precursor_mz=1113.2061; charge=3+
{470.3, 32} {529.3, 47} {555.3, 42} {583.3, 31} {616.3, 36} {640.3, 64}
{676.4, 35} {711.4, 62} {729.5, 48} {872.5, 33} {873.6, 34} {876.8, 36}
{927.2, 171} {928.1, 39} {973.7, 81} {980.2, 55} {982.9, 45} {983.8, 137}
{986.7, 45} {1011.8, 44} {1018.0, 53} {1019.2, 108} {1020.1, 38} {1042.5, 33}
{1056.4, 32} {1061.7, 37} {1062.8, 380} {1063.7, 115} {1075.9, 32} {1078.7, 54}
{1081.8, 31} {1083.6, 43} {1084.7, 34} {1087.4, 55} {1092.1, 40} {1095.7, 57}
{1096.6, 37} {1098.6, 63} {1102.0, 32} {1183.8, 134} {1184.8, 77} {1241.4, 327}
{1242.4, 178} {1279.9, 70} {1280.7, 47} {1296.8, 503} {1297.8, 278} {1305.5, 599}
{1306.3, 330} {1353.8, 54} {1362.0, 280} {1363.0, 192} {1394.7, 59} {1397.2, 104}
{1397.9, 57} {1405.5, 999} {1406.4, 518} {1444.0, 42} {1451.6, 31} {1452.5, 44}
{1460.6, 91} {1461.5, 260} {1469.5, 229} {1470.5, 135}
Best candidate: ATDLQSIQDEISALTDEIDGISNRTE[Carbamidomethyl]FNGK, 0.60
Annotated peaks: b5 = 529.3, y9++ = 555.3, b6 = 616.3, b7-H2O = 711.4, b7 = 729.5, y16++ = 927.2, y17++ = 983.8, y18++ = 1019.2, y19++ = 1062.8, y21++ = 1183.8, y22++ = 1241.4, y23++ = 1305.5, y24++ = 1362.0, y12 = 1394.7, y25++ = 1405.5, y26-H2O++ or y26-NH3++ = 1460.6, y26++ = 1469.5

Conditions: The sample was obtained from Bacillus subtilis subsp. subtilis str. 168. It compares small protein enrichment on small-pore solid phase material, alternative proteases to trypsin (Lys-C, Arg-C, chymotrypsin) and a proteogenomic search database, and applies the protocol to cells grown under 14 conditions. Experimental condition: strain: 168 trp+; material: cells (intracellular proteins); extract: Lys-C digest; method: LTQ Orbitrap Elite, CID. Digestion of the proteins employed trypsin. Acquired with CID fragmentation. The fragment scans are low resolution (about ±0.5 m/z).